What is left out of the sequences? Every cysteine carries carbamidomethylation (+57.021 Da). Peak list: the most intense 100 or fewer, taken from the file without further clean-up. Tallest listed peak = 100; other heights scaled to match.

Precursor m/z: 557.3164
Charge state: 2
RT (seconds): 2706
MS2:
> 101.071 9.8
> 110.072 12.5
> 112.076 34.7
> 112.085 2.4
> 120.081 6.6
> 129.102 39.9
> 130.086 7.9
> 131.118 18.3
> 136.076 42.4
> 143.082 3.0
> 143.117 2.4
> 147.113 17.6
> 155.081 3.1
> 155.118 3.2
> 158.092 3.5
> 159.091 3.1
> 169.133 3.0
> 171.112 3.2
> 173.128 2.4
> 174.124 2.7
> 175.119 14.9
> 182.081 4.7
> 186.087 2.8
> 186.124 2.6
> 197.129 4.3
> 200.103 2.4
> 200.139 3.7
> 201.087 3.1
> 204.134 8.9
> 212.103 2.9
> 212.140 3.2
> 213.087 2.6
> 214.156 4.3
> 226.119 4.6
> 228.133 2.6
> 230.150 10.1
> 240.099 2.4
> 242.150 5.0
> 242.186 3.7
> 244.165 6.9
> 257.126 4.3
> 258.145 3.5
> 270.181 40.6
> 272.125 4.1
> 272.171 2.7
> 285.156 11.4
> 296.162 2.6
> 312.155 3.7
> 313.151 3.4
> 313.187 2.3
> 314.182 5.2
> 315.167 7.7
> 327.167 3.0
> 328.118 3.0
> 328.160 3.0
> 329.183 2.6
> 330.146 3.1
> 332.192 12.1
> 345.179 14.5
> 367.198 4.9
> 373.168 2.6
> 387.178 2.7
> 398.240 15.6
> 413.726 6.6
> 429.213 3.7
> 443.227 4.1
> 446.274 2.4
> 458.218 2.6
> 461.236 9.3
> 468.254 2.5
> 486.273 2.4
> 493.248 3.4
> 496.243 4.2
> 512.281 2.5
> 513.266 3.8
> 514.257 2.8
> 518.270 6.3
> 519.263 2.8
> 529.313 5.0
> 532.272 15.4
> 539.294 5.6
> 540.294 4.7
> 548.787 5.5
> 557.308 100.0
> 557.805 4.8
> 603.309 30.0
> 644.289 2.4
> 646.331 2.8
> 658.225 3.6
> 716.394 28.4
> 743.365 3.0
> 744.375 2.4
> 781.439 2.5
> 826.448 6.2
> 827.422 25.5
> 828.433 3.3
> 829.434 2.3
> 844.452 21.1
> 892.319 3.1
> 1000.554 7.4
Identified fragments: y1 = 147.113; y2 = 204.134; y3 = 332.192; y4 = 461.236; y5 = 532.272; y6 = 603.309; y7 = 716.394; y8 = 844.452; b2 = 270.181; b3 = 398.240; y1-H2O = 129.102; y1-NH3 = 130.086; y2-H2O = 186.124; y3-H2O = 314.182; y3-NH3 = 315.167; y4-H2O = 443.227; y5-H2O = 514.257; y8-H2O = 826.448; y8-NH3 = 827.422; y8-H2O^2 = 413.726; a2 = 242.186; int(AAE) = 272.125; int(QLA) = 313.187; Imm-Q = 101.071; y8-NH3+i = 828.433; y8-NH3+2i = 829.434
Best candidate: LK(+27.99)QLAAEQGK (80%); or (+27.99)-LKQLAAEQGK (10%)
The doubt is over which residue is modified.
Protein match: Electron transfer flavoprotein-ubiquinone oxidoreductase, mitochondrial (Etfdh, Q921G7); Species: Mus musculus; Observed mass: 1112.618 Da

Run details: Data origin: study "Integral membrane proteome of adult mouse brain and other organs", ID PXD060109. Sample species: Mus musculus. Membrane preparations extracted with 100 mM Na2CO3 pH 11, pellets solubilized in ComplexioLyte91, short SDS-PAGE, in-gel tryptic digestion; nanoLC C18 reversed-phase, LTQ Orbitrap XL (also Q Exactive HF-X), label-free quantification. Experimental condition: genotype: wild type; material: heart; extract: integral membrane fraction (carbonate-extracted); time: adult. The proteins had been digested by trypsin.